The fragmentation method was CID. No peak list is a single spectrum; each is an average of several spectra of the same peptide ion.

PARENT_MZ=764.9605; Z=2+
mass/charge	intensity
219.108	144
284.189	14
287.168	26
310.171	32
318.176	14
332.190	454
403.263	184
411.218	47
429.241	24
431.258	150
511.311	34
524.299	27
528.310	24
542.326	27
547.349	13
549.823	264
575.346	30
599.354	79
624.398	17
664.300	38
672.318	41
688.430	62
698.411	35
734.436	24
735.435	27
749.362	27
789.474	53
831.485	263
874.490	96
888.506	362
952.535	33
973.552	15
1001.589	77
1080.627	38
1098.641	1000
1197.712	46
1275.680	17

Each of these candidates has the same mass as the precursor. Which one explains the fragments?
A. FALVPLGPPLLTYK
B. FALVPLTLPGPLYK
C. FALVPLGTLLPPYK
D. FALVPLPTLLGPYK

A, FALVPLGPPLLTYK.

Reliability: very high, 99%
Interpreted peaks:
- 219.11: b2
- 284.19: int. ALV
- 310.17: y2
- 332.19: b3
- 403.26: a4
- 411.22: y3
- 431.26: b4
- 524.30: y4
- 528.31: b5
- 549.82: y10 2+
- 575.35: int. PLGPPL
- 599.35: y11 2+
- 698.41: b7
- 734.44: y6
- 831.49: y7
- 888.51: y8
- 1001.59: y9
- 1080.63: y10-H2O
- 1098.64: y10
- 1197.71: y11